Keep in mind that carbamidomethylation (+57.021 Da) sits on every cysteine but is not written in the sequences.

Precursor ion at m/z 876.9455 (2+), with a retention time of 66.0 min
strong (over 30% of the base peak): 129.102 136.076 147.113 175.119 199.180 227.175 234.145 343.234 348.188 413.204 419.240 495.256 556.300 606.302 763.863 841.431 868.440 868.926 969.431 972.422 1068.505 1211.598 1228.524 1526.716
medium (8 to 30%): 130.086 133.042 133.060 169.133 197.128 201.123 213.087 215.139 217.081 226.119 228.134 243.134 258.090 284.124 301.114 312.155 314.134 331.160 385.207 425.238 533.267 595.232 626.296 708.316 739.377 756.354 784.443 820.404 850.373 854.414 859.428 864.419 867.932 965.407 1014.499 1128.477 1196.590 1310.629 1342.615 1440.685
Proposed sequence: LISENKVDDLMFNSK [0.99]
Modifications: none; Elemental formula: C76H125N19O26S; Calculated monoisotopic mass: 1751.8764 Da; Mass error: +0.0 ppm; Bond coverage: 13 of 14; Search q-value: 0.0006; Organism: Giardia intestinalis; Cleavage: one end was not made by the enzyme
Ions assigned: 129.102 (y1-H2O); 130.086 (y1-NH3); 147.113 (y1); 199.180 (a2); 201.123 (internal IS); 217.081 (internal SE); 227.175 (b2); 234.145 (y2); 331.160 (y3-NH3); 348.188 (y3); 425.238 (b4-H2O); 495.256 (y4); 626.296 (y5); 739.377 (y6); 763.863 (y13(2+)); 784.443 (b7); 820.404 (y14(2+)); 854.414 (y7); 867.932 (p-H2O(2+)); 868.440 (p-NH3(2+)); 969.431 (y8); 1014.499 (b9); 1068.505 (y9); 1196.590 (y10); 1310.629 (y11); 1526.716 (y13)

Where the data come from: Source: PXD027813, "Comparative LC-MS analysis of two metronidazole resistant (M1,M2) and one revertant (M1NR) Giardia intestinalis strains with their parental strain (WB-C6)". Source species: Giardia lamblia ATCC 50803. Proteomic comparison of two UV-mutagenesis-derived, in vitro selected metronidazole-resistant Giardia intestinalis lines (M1, M2) and a spontaneous sensitive revertant (M1NR) with their parental line WB-C6, to find changes underlying metronidazole resistance. Four replicates per line were grown without metronidazole; M1 was also grown with 20 µM metronidazole. Experimental condition: material: trophozoite cells; medium: TYI-S-33; strain: WB-C6; genotype: parental, metronidazole sensitive. Proteins were proteolysed with trypsin. Acquisition: HCD on Q Exactive Plus.